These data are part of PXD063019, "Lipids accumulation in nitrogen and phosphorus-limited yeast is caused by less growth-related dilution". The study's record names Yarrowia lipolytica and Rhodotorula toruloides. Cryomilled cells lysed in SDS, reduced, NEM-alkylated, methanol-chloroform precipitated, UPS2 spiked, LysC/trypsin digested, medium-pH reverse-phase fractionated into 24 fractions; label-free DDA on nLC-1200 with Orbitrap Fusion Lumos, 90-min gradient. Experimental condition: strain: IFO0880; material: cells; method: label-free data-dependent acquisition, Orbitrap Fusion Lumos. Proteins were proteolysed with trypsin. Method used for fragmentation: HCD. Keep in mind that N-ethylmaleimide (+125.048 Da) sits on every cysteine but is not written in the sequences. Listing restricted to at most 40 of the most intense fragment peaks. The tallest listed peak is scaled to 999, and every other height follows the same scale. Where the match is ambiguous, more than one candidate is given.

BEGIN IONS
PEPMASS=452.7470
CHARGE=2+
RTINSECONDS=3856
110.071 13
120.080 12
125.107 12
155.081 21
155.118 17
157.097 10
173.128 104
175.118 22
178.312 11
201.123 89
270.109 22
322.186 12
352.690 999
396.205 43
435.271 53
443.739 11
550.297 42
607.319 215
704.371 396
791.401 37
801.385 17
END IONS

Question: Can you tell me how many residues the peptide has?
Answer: The peptide is 8 residues long.

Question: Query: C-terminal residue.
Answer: The residue is arginine (R).

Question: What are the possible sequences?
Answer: LSPGDLFR
P(correct): 99%

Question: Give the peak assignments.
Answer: 120.08 is F immonium, 155.08 is int(PG), 173.13 is a2, 175.12 is y1, 201.12 is b2, 270.11 is int(PGD), 322.19 is y2, 352.69 is y6(2+), 396.21 is y7(2+), 435.27 is y3, 443.74 is prec-H2O(2+), 550.30 is y4, 607.32 is y5, 704.37 is y6, 791.40 is y7

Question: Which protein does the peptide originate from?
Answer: RHTO0S13e00848g1_1 (RHTO0S_13e00848g, A0A061BIB6, Rhodotorula toruloides), residues 675 to 682 (other genes whose proteins hold it: 2).

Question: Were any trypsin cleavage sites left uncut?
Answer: Missed sites: 0.